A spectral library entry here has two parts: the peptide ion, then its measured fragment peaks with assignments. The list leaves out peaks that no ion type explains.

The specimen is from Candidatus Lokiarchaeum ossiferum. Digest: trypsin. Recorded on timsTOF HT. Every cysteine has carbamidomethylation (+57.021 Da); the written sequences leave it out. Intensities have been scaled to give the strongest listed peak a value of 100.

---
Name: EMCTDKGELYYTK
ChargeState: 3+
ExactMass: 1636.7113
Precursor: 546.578
mz_values: [233.092, 377.112, 403.107, 411.224, 501.264, 504.155, 556.271, 574.288, 600.299, 609.306, 680.318, 687.371, 689.325, 754.839, 804.302, 816.421, 873.436, 933.344, 1046.429]
intensity_values: [8, 9, 22, 50, 15, 6, 6, 50, 15, 75, 33, 59, 100, 13, 10, 13, 27, 51, 8]
label: ["a2", "CTD internal", "b3-H2O", "y3", "y8++", "b4-H2O", "y4-H2O", "y4", "y10-H2O++", "y10++", "y11-H2O++", "y5", "y11++", "y12++", "b7-H2O", "y6", "y7", "b8-H2O", "b9-H2O"]
P(correct): 99%

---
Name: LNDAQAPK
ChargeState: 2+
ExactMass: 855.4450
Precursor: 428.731
mz_values: [211.107, 228.133, 230.076, 244.164, 301.111, 315.132, 315.202, 326.132, 343.157, 386.165, 397.173, 414.198, 425.251, 426.236, 443.260, 497.269, 514.299, 525.231, 596.263, 611.314, 612.297, 629.327, 725.354, 726.343, 743.370]
intensity_values: [3, 3, 3, 17, 6, 5, 19, 5, 6, 5, 3, 2, 4, 10, 11, 2, 28, 2, 1, 1, 2, 70, 3, 36, 100]
label: ["b2-NH3", "b2", "ND internal", "y2", "NDA internal", "DAQ internal", "y3", "b3-NH3", "b3", "DAQA internal", "b4-NH3", "b4", "y4-H2O", "y4-NH3", "y4", "y5-NH3", "y5", "b5-NH3", "b6-NH3", "y6-H2O", "y6-NH3", "y6", "y7-H2O", "y7-NH3", "y7"]
P(correct): 99%

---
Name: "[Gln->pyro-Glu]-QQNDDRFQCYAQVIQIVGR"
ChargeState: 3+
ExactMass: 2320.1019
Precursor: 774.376
mz_values: [331.210, 343.221, 444.296, 492.305, 572.351, 588.232, 588.735, 660.754, 669.764, 670.267, 685.437, 705.282, 740.296, 784.505, 887.363, 895.535, 912.569, 983.601, 1015.412, 1175.461, 1338.520, 1339.530]
intensity_values: [8, 9, 35, 6, 58, 30, 37, 7, 6, 7, 100, 43, 9, 73, 18, 7, 40, 35, 17, 24, 14, 15]
label: ["y3", "y6++", "y4", "y9++", "y5", "b9++", "b9++ iso1", "b10-H2O++", "b10++", "b10++ iso1", "y6", "b11++", "b6", "y7", "b7", "y8-NH3", "y8", "y9", "b8", "b9", "b10", "b10 iso1"]
P(correct): 99%